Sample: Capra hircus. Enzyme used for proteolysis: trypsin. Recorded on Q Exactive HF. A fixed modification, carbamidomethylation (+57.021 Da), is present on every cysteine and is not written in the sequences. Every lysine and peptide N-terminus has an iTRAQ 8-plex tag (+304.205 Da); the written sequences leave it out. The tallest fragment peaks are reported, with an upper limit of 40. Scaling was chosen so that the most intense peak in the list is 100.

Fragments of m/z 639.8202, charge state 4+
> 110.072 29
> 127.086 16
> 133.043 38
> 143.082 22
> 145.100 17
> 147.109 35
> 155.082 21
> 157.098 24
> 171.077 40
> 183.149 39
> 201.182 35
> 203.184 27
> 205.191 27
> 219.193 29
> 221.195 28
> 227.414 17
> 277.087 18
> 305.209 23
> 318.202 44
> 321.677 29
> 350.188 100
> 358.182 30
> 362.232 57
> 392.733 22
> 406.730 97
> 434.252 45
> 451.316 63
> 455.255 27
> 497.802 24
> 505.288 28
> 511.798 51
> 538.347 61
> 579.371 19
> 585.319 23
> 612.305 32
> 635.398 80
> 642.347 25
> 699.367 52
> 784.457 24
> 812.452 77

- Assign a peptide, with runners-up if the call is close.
  EAHGLPIM[Oxidation]ESNCFDPSK
Confidence in the match: 99%

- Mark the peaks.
  110.072 -> H immonium; 133.043 -> C(cam) immonium; 305.209 -> whole tag; 318.202 -> y3^2; 321.677 -> b3^2; 350.188 -> b4^2; 406.730 -> b5^2; 434.252 -> b1; 451.316 -> y1; 455.255 -> b6^2; 505.288 -> b2; 511.798 -> b7^2; 538.347 -> y2; 585.319 -> b8^2; 635.398 -> y3; 642.347 -> b3; 699.367 -> b4; 784.457 -> a5; 812.452 -> b5